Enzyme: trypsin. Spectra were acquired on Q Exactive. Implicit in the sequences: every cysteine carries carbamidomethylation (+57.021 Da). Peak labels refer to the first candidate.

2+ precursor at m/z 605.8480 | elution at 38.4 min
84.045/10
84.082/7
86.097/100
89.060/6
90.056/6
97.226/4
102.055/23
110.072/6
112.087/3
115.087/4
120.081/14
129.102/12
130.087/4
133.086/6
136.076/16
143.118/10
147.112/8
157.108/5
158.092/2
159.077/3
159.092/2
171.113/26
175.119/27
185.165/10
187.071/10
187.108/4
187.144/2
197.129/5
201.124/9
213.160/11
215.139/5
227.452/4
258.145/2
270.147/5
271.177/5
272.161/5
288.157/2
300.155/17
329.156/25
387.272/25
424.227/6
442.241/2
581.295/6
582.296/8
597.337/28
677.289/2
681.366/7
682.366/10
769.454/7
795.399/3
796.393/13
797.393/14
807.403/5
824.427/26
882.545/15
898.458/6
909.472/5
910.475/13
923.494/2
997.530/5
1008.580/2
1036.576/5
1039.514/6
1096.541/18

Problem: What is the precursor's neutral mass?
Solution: Result 1209.681 Da; calc: (m/z − 1.00728) × 2.

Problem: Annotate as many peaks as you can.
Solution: y1 +R at 175.12, y3 +VL at 387.27, y7 at 769.45, y8 +L at 882.55, b3 +RGD at 329.16, b4 +L at 442.24, b5++ +P at 270.15, b8 +LGD at 824.43, b9 +V at 923.49, b10 +L at 1036.58, y1-H2O at 157.11, y1-NH3 at 158.09, y2-NH3 at 271.18, b4-H2O at 424.23, b8-NH3 at 807.40, a10 at 1008.58, parent-NH3++ at 597.34, internal-LG-CO at 143.12, internal-LG at 171.11, internal-VL-CO at 185.17, internal-VL at 213.16, L/I immonium at 86.10, R-NH3 immonium at 112.09

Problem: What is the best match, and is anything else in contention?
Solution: RGDLPLGDVLR (very high)

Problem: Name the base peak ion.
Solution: The signal at m/z 86.097 is annotated L/I immonium: the immonium ion of leucine or isoleucine.

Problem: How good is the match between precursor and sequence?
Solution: The m/z calculates to 605.8488, so the error is -1.3 ppm.